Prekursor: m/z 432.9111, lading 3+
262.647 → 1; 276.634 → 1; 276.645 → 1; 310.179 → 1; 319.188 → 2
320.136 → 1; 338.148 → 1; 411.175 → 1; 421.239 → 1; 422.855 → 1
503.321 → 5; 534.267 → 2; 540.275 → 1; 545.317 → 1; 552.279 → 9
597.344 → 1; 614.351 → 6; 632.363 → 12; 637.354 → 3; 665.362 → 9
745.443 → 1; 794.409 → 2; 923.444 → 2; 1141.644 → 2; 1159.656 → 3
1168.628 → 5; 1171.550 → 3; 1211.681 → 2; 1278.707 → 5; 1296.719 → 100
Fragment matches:
mz,ion
503.321,y4
632.363,y5 +E
745.443,y6 +I
1159.656,y9 +AEK(+86.04)
338.148,b3 +HAE
552.279,b4 +K(+86.04)
276.645,b4++
665.362,b5 +I
794.409,b6 +E
923.444,b7 +E
614.351,y5-H2O
1141.644,y9-H2O
320.136,b3-H2O
534.267,b4-H2O
1296.719,precursor
Interpretation: HAEK(+86.04)IEEVKK
Estimated probability: 0.90
PTMs: hydroxyisobutyrylation on K4
Formula: C57H97N15O19
Precursor error: +2.3 ppm
Share of listed intensity explained: 84%
Bonds covered: 6 of 9
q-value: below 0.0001
Protein: Serrate RNA effector molecule homolog (Srrt, Q99MR6)
Observed mass: 1295.711 Da
Order taken from the database: A2-E3, V8-K10

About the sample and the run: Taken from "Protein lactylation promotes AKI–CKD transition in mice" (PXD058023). The sample was taken from Mus musculus. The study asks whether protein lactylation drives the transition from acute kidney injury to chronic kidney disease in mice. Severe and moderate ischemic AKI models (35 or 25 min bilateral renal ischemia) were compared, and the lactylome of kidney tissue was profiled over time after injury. Recorded for this sample: material: kidney. Peptides were produced with trypsin as the protease. Measured on timsTOF Pro. Processing: isotope clusters collapsed and converted to charge 1; other peaks left as measured.